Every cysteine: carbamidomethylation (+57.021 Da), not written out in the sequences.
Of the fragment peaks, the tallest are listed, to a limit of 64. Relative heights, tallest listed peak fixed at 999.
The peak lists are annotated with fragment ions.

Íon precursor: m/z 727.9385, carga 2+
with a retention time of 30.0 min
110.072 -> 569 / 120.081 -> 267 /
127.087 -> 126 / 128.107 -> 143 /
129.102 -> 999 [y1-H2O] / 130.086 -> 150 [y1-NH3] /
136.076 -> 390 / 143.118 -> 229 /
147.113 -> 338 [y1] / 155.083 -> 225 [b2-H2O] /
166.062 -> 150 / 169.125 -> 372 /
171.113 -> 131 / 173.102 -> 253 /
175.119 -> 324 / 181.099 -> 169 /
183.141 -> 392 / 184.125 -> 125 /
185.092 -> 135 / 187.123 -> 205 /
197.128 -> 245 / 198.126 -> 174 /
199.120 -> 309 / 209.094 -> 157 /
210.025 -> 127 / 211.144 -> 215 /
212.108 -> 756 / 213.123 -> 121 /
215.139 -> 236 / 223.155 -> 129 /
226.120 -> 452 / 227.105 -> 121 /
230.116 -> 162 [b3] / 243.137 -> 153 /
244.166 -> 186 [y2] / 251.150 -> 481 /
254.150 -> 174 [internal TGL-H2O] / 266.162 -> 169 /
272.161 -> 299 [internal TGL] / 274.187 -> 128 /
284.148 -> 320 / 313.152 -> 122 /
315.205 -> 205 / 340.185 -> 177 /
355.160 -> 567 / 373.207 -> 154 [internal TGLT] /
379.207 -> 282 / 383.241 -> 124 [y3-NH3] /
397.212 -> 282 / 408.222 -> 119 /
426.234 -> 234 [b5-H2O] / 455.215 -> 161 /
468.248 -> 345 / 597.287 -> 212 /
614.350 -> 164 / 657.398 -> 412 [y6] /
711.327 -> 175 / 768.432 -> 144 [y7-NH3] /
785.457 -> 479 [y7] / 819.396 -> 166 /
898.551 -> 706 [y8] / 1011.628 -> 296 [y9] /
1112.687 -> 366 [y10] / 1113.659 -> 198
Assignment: ATGLTILQSGIRPK [very strong]
Elemental formula: C64H115N19O19; Mass error: +0.5 ppm; Backbone bonds with an ion: 8 of 13; Taxon: Mus musculus; Observed mass: 1453.862 Da

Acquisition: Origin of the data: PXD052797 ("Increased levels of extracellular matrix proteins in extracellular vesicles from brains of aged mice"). Source organism: Mus musculus. Proteins were subjected to digestion with trypsin. MS/MS acquired on Q Exactive HF.